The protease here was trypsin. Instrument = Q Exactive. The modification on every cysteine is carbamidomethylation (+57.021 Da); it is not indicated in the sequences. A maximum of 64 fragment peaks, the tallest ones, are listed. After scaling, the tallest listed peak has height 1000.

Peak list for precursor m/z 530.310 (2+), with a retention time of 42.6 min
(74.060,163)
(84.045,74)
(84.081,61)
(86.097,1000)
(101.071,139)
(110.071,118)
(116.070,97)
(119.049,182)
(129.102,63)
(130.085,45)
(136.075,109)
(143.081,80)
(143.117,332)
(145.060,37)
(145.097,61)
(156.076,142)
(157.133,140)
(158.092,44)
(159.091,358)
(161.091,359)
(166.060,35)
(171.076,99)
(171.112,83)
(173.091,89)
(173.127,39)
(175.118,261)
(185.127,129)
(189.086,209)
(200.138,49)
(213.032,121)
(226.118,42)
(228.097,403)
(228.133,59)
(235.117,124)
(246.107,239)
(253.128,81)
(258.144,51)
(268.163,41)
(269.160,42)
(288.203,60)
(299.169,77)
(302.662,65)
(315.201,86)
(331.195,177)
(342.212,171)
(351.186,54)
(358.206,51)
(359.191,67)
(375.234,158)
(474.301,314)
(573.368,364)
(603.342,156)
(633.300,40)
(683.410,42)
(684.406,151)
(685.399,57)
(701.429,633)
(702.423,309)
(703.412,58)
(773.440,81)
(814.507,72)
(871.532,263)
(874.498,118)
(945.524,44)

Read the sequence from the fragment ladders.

Precursor (2+) at m/z 530.310: neutral mass 1058.605 Da.

The y series is read from the C-terminus and starts from water plus a proton (19.018):
y1 175.118: +156.100 = R
y2 288.203: +113.085 = L/I
y3 375.234: +87.031 = S
y4 474.301: +99.067 = V
y5 573.368: +99.067 = V
y6 701.429: +128.061 = Q
y7 814.507: +113.078 = L/I
y8 871.532: +57.025 = G
What is left from the last y ion to MH+: 188.08 = a gap that could be G + M, or S + T

b series read N-terminus first; origin at a proton (1.007):
b2 189.086: +188.079 = a gap that could be G + M, or S + T
b3 246.107: +57.021 = G
b4 359.191: +113.084 = L/I

Reading, N- to C-terminus: <188.079>GLQVVSLR (unresolved stretches are given as masses). L stands for leucine or isoleucine, which have the same mass.

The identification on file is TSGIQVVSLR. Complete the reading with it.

- TS: calculated 188.080, observed 188.079
The whole peptide comes to 1058.608 Da, against 1058.605 measured.

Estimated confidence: confident, 99%
Peak identities: y1 = 175.118, y2 = 288.203, y3 = 375.234, y4 = 474.301, y5 = 573.368, y6 = 701.429, y7 = 814.507, y8 = 871.532, b2 = 189.086, b3 = 246.107, b4 = 359.191, y1-NH3 = 158.092, y3-NH3 = 358.206, y6-H2O = 683.410, y6-NH3 = 684.406, y6-H2O++ = 342.212, b2-H2O = 171.076, b3-H2O = 228.097, a1 = 74.060, a2 = 161.091, a4 = 331.195, int GI-CO = 143.117, int SG = 145.060, int GI = 171.112, int QV-CO = 200.138, int QV = 228.133, int SGI = 258.144, int GIQ = 299.169, imm Q-NH3 = 84.045, imm L/I = 86.097, imm Q = 101.071